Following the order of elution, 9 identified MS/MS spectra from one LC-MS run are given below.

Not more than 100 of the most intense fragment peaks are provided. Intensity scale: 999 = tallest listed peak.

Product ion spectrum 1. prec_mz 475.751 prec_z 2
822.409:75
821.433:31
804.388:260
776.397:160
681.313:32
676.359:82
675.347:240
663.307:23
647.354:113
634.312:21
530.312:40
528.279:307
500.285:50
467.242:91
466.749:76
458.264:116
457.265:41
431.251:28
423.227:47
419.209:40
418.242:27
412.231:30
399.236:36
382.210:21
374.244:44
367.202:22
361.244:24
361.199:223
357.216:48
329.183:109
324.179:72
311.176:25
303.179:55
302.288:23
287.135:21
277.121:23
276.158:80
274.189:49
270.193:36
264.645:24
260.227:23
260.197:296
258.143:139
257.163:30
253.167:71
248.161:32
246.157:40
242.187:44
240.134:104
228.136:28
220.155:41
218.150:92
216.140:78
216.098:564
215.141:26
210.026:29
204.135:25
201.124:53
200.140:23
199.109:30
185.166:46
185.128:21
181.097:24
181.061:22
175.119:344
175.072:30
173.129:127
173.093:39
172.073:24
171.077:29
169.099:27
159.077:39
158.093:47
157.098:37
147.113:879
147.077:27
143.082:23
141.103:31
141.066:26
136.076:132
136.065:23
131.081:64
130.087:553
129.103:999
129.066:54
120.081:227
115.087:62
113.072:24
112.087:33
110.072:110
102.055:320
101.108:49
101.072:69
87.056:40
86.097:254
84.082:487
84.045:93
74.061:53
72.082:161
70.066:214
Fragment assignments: y_1-H2O = 129.103, y_1 = 147.113, y_1-NH3 = 130.087, immonium K-NH3 = 84.082, immonium E = 102.055, b_4 = 528.279, b_6 = 804.388, immonium L/I = 86.097, b_5 = 675.347, immonium F = 120.081, a_6 = 776.397, y_2-H2O = 258.143, a_5 = 647.354, immonium E-H2O = 84.045, precursor-NH3++ = 467.242, y_2 = 276.158, precursor-H2O++ = 466.749, b_2-NH3 = 253.167, a_4 = 500.285, immonium K = 101.108, y_3 = 423.227, y_6++ = 419.209, b_3 = 399.236, b_2 = 270.193, immonium R-NH3 = 112.087, y_5 = 681.313, b_4++ = 264.645, y_5-H2O = 663.307, b_3-NH3 = 382.210
Match: LREEFEK - high
Theoretical neutral mass: 949.4869 Da
Share of listed intensity explained: 55%
From protein: Polyadenylate-binding protein (PABP, D8LTD5)
Stretches of unproven order: none

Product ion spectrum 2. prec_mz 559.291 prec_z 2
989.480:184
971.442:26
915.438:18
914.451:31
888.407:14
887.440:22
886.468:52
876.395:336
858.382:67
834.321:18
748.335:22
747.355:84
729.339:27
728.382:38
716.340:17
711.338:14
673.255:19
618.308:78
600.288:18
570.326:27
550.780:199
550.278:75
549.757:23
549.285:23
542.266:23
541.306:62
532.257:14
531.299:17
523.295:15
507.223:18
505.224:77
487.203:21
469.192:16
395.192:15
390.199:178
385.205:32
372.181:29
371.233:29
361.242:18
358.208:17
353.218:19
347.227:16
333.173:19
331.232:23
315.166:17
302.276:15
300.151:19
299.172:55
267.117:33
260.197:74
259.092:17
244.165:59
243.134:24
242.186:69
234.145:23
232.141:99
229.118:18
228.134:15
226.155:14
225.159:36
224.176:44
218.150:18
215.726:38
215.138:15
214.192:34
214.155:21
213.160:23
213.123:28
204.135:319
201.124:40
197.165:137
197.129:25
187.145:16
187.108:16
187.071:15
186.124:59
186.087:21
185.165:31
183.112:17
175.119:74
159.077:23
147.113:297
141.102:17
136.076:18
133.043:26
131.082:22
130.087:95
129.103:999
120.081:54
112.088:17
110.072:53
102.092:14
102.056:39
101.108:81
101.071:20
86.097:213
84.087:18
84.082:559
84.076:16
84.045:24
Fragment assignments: y_1-H2O = 129.103, immonium K-NH3 = 84.082, y_8 = 876.395, y_2 = 204.135, y_1 = 147.113, immonium L/I = 86.097, precursor-NH3++ = 550.780, y_9 = 989.480, y_4 = 390.199, y_1-NH3 = 130.087, y_7 = 747.355, a_1 = 101.108, y_6 = 618.308, y_5 = 505.224, precursor-H2O++ = 550.278, b_2 = 242.186, y_8-H2O = 858.382, y_2-H2O = 186.124, b_2-H2O = 224.176, int(LD-CO) = 201.124, immonium E = 102.056, b_6 = 728.382, b_2-NH3 = 225.159, a_2 = 214.192, b_8 = 914.451, b_3 = 371.233, y_7-H2O = 729.339, immonium E-H2O = 84.045, int(IE) = 243.134, int(GE-CO) = 159.077, int(EELD) = 487.203, b_3-H2O = 353.218, y_3 = 333.173, int(LD) = 229.118, int(EE) = 259.092, y_3-H2O = 315.166, y_2-NH3 = 187.108, int(IE-CO) = 215.138, int(GE) = 187.071
Match: KIEELDGEGK - high
Theoretical neutral mass: 1116.5663 Da
Share of listed intensity explained: 72%
From protein: coproporphyrinogen oxidase (CPX1, D7FL60)
Stretches of unproven order: none

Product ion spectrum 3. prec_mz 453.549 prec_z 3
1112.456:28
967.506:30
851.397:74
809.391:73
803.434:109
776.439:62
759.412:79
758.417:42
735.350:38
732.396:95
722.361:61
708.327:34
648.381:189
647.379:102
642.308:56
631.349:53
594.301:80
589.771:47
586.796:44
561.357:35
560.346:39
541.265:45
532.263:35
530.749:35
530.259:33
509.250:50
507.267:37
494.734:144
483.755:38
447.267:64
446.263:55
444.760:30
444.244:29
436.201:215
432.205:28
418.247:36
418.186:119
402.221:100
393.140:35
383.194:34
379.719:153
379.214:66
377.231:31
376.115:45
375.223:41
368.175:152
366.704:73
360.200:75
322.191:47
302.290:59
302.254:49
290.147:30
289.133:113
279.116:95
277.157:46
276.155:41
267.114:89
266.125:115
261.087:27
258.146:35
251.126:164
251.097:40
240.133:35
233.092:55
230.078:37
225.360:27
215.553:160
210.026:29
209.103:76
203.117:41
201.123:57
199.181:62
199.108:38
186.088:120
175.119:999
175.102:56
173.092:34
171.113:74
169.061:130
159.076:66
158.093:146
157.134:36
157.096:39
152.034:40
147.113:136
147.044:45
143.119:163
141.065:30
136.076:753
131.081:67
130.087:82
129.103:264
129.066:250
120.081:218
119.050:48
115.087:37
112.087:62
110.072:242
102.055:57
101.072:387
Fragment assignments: y_1 = 175.119, immonium Y = 136.076, y_1-NH3 = 158.093, y_7 = 803.434, y_7++ = 402.221, y_6 = 732.396, y_6++ = 366.704, immonium R-NH3 = 112.087, y_5 = 631.349, y_10-NH3++ = 589.771, y_9++ = 541.265, b_3-NH3 = 376.115, y_8++ = 483.755, y_3 = 418.247, y_9-H2O++ = 532.263, b_3 = 393.140, y_2 = 290.147, b_2-NH3 = 261.087
Match: YNDYATNVKDR - high
Theoretical neutral mass: 1357.6262 Da
Share of listed intensity explained: 29%
From protein: threonine--tRNA ligase (Esi_0152_0057, D8LFY0)
Stretches of unproven order: Y1-N2, N7-V8

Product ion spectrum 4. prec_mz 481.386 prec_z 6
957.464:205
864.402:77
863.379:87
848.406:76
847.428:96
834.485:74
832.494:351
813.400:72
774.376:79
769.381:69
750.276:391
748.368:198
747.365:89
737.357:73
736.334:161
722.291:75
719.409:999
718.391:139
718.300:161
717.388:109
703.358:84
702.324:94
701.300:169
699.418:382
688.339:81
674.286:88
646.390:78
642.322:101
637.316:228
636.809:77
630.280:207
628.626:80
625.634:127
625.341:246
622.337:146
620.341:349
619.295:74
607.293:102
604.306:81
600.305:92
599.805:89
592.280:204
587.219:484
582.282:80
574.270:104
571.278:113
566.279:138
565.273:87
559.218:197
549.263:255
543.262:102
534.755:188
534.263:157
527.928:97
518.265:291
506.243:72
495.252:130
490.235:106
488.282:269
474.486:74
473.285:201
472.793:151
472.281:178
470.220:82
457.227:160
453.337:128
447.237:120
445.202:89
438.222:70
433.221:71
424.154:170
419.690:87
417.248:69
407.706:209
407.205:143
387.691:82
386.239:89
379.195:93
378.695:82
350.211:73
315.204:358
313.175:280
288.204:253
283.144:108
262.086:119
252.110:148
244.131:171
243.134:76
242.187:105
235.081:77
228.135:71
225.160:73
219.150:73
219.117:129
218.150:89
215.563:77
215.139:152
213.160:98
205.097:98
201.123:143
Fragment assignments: b_5 = 587.219, b_6 = 750.276, y_15+++ = 549.263, y_6-CH4SO = 637.316, y_5 = 630.280, y_16+++ = 592.280, b_4 = 424.154, b_2 = 252.110, y_5-CH4SO = 566.279, y_10++ = 574.270, y_7++ = 419.690, b_7 = 863.379, y_8++ = 470.220, y_7-CH4SO++ = 387.691, y_7-CH4SO = 774.376, b_2-NH3 = 235.081, a_6 = 722.291
Match: NHDGYYLM(ox)VEAGRVDHATHAGNM(ox)HR - fairly high
Theoretical neutral mass: 2882.2725 Da
Share of listed intensity explained: 20%
From protein: alkaline phosphatase (Esi_0002_0097, D7FQ12)
Stretches of unproven order: N1-H2, D3-G4, M8-V9, A11-D15, H16-A17, H19-A20, G21-R25
Another precursor seems to contribute: KIVFSAPAK, 2+, precursor 480.80. Ions: y_2 = 218.150, b_2 = 242.187, y_3 = 315.204, y_4 = 386.239, y_6 = 620.341, b_6 = 646.390, y_7 = 719.409, y_8 = 832.494

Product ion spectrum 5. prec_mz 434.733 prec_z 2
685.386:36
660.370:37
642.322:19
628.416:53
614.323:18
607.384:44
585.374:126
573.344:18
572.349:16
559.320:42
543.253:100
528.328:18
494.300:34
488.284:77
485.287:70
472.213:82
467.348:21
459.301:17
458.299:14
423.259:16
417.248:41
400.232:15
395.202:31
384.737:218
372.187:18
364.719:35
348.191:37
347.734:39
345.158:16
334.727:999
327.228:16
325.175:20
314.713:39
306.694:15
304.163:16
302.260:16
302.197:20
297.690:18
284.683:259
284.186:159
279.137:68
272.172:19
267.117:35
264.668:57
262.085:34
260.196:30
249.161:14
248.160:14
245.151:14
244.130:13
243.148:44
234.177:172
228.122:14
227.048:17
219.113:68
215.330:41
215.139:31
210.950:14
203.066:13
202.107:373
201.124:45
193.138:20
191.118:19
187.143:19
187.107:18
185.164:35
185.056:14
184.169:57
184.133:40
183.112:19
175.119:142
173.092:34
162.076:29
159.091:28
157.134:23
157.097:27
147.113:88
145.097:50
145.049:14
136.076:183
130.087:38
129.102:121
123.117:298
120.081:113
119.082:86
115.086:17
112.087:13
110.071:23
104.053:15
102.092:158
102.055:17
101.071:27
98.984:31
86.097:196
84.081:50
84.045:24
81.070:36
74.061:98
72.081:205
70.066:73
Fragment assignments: immonium L/I = 86.097, immonium Y = 136.076, y_1-H2O = 129.102, a_1 = 74.061, y_1 = 147.113, immonium K-NH3 = 84.081, y_5 = 607.384, y_1-NH3 = 130.087, b_2 = 262.085, y_4 = 494.300, y_2 = 260.196, y_3 = 423.259
Match: TC(cam)LAYIK - fairly high
Theoretical neutral mass: 867.4524 Da
Share of listed intensity explained: 14%
From protein: PUB domain, zinc finger protein Thioredoxin (Esi_0071_0018, D7G613)
Stretches of unproven order: T1-C2

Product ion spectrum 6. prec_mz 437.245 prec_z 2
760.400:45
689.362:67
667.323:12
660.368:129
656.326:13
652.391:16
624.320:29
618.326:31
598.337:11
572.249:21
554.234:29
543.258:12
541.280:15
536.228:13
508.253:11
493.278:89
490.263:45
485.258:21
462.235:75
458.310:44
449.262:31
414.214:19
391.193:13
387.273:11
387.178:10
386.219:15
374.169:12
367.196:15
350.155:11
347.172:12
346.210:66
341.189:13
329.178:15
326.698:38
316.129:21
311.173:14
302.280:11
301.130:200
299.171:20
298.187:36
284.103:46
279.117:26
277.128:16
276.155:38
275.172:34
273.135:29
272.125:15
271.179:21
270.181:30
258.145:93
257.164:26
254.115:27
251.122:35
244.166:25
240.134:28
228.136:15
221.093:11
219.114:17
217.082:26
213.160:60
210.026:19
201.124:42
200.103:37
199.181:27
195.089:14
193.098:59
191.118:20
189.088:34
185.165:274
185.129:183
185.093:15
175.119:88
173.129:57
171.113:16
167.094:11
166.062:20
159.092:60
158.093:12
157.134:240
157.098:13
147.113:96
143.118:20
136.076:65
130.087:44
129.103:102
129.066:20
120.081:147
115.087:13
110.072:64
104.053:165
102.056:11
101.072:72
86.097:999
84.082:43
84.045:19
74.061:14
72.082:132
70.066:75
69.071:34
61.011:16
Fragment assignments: immonium L/I = 86.097, a_2 = 157.134, b_2 = 185.129, immonium V = 72.082, y_1-H2O = 129.103, y_1 = 147.113, y_2-H2O = 258.145, y_3 = 462.235, y_6 = 689.362, immonium W = 159.092, y_7 = 760.400, y_1-NH3 = 130.087, immonium K-NH3 = 84.082, y_2 = 276.155, int(AAG) = 200.103, y_5 = 618.326, int(AAGV) = 299.171, immonium E-H2O = 84.045, int(AGVW) = 414.214, int(AGV) = 228.136, b_6 = 598.337, immonium E = 102.056
Match: IAAGVWEK - high
Theoretical neutral mass: 872.4756 Da
Share of listed intensity explained: 45%
From protein: WW domain-containing protein (Esi_0036_0141, D8LLF5)
Stretches of unproven order: G4-V5
Another precursor seems to contribute: YHPSSIMFAQK, 3+, precursor 436.89. Ions: y_2 = 275.172, b_2 = 301.130, y_3 = 346.210, y_4 = 493.278, b_5 = 572.249, y_5 = 624.320

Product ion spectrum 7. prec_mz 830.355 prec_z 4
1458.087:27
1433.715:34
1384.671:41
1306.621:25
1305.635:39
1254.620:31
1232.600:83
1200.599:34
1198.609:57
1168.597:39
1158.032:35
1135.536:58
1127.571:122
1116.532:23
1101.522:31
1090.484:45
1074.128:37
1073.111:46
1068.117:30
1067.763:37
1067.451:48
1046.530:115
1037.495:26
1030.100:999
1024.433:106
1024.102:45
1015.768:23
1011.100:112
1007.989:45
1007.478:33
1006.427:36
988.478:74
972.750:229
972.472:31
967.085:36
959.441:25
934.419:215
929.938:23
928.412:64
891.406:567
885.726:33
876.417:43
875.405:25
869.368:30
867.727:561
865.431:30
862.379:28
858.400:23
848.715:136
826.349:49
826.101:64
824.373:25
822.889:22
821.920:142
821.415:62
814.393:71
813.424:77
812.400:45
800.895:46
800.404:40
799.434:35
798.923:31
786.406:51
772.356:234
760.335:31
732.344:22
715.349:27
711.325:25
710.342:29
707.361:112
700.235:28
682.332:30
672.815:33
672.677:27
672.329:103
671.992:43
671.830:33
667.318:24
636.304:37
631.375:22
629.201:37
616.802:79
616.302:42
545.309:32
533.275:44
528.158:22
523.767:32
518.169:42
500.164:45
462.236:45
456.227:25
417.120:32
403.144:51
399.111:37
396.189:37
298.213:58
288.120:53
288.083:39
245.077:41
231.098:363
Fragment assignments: y_28+++ = 1030.100, y_24+++ = 891.406, y_23+++ = 867.727, b_2 = 231.098, y_19+++ = 772.356, y_26+++ = 972.750, y_25+++ = 934.419, y_22+++ = 848.715, y_11++ = 707.361, y_27+++ = 1011.100, y_16+++ isotope = 672.329, precursor-NH3++++ = 826.101, b_3 = 288.120, b_4 = 403.144, precursor-NH3++++ isotope = 826.349, y_29+++ = 1073.111, b_5-H2O = 500.164, y_16+++ = 671.992, b_5 = 518.169, int(DE) = 245.077, y_13++ = 800.404, int(GDD) = 288.083, b_6-H2O = 629.201, y_19++ = 1158.032, y_9 = 1200.599, y_16++ = 1007.478, y_17+++ = 710.342, b_7-H2O = 700.235, y_5 = 631.375
Match: TEGDDEAGGGDGEDREEGEGRYNYETLLER - high
Theoretical neutral mass: 3317.3828 Da
Share of listed intensity explained: 59%
From protein: Eukaryotic initiation factor 2 beta subunit (EIF2beta, D7G233)
Stretches of unproven order: G9-D11, G12-E13, R15-E17, G18-E19, G20-R21, Y22-E25, T26-R30
Another precursor seems to contribute: KFADAPQEIDAELGR, 2+, precursor 830.42. Ions: b_4 = 462.236, b_5 = 533.275, y_10 = 1127.571, y_11 = 1198.609, y_13 = 1384.671

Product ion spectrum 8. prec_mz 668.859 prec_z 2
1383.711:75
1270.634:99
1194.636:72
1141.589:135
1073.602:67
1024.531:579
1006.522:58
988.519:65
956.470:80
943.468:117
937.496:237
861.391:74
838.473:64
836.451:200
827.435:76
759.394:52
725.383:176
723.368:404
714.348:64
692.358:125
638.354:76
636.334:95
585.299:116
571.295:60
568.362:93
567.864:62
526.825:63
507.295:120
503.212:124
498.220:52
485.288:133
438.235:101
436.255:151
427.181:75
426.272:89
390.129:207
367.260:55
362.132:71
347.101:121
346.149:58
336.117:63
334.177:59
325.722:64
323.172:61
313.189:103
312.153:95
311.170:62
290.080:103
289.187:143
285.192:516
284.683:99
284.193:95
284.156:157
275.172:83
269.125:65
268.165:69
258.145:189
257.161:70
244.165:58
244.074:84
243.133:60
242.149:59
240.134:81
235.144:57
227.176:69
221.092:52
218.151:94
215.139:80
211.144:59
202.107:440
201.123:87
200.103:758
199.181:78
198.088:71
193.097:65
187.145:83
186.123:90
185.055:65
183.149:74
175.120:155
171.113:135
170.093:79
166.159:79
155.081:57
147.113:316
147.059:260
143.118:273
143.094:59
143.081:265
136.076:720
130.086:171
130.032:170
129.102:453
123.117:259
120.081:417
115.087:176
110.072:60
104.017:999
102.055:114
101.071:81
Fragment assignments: b_3 = 200.103, y_10 = 1024.531, a_4 = 285.192, y_1-H2O = 129.102, immonium F = 120.081, y_7 = 723.368, y_1 = 147.113, b_2 = 143.081, y_9 = 937.496, y_8 = 836.451, int(GLS) = 258.145, a_2 = 115.087, y_1-NH3 = 130.086, y_4 = 436.255, y_3 = 289.187, y_5 = 507.295, immonium E = 102.055, b_4 = 313.189, y_6 = 636.334, y_2 = 218.151, y_2-NH3 = 201.123, int(GLS-H2O) = 240.134, y_12 = 1194.636, int(AGL) = 242.149, y_10-H2O = 1006.522
Match: AAGLSTISEAFAAK - high
Theoretical neutral mass: 1335.7034 Da
Share of listed intensity explained: 40%
From protein: Haloacid dehalogenase-like hydrolase (Esi_0100_0020, D8LC90)
Stretches of unproven order: none

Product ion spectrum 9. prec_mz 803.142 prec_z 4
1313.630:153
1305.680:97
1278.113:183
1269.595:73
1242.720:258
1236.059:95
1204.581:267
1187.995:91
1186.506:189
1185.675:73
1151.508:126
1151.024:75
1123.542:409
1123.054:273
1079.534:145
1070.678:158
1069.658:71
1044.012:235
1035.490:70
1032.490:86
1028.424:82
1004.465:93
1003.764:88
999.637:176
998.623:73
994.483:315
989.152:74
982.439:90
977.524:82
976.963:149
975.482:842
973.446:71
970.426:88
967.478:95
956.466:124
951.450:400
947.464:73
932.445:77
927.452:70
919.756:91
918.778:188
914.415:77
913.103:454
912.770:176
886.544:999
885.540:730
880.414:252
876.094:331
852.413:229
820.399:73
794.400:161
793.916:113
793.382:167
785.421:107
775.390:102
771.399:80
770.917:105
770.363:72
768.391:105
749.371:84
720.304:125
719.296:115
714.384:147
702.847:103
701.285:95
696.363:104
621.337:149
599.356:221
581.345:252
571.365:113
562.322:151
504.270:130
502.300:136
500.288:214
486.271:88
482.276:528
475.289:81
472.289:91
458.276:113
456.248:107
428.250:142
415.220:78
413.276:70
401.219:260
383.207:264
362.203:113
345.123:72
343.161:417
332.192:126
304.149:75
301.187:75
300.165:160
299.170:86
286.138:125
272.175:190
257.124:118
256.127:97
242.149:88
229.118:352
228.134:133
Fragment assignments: y_19++ = 975.482, b_4 = 343.161, b_11 = 1123.542, b_2 = 229.118, y_25+++ = 876.094, y_29+++ = 994.483, y_22++ = 1123.054, y_23++ = 1204.581, y_20++ = 1044.012, y_24+++ = 852.413, y_26+++ = 918.778, y_24++ = 1278.113, y_25++ = 1313.630, y_21++ = 1079.534, y_5-NH3 = 428.250, y_6 = 502.300, int(LGG) = 228.134, y_4 = 332.192, b_3 = 286.138, y_27+++ = 956.466, b_5 = 456.248, y_15++ = 768.391, int(GIQ) = 299.170, y_24-NH3++ = 1269.595, b_9-H2O = 947.464, b_18++ = 973.446, b_10-NH3 = 1035.490
Match: DLGGIQAFYSAHPTTDRDTGETFNIGIGGAK - high
Theoretical neutral mass: 3208.5425 Da
Share of listed intensity explained: 34%
From protein: Carotenoid oxygenase (Esi_0023_0168, D8LJ08)
Stretches of unproven order: D1-L2, P13-D16, R17-D18, T19-I25, G26-I27, G28-K31

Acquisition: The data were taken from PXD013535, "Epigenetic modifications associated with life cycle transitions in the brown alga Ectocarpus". This one is from Ectocarpus siliculosus. The sample: strain: Ec32; material: histones from isolated nuclei; extract: acid-extracted histones, SDS-PAGE gel band, protease digest. Proteolysis: trypsin. Instrument = Q Exactive HF-X; fragmentation = HCD.